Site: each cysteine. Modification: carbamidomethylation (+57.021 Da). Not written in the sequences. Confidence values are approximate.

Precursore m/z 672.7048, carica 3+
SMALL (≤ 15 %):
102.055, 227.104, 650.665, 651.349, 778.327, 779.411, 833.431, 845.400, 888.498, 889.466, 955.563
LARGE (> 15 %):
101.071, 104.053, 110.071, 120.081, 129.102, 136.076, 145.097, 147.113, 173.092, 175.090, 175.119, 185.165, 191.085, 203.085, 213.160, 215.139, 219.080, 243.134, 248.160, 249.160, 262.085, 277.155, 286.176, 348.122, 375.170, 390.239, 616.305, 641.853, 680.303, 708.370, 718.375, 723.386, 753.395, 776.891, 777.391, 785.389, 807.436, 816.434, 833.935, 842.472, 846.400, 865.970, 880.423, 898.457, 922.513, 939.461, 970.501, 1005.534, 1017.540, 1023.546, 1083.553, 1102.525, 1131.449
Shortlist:
1. TALVSVYHKEGLDEIITK 99%
PTMs: none | Elemental formula: C91H150N22O29 | Theoretical neutral mass: 2015.0939 Da | Error: -0.7 ppm | Share of listed intensity explained: 38% | Precursor neutral mass: 2015.093 Da
Annotation: 102.055 = Imm-E, 110.071 = Imm-H, 129.102 = y(1)-H2O, 136.076 = Imm-Y, 145.097 = a(2), 147.113 = y(1), 173.092 = b(2), 248.160 = y(2), 286.176 = b(3), 641.853 = y(11)++, 723.386 = y(12)++, 807.436 = y(14)-H2O++, 816.434 = y(14)++, 865.970 = y(15)++, 888.498 = y(8), 922.513 = y(16)++, 1017.540 = y(9)

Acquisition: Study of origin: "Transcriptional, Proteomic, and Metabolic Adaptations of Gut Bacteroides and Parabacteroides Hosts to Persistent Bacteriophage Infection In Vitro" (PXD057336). The peptides result from digestion with trypsin. Instrument and fragmentation method: Orbitrap Exploris 480, HCD.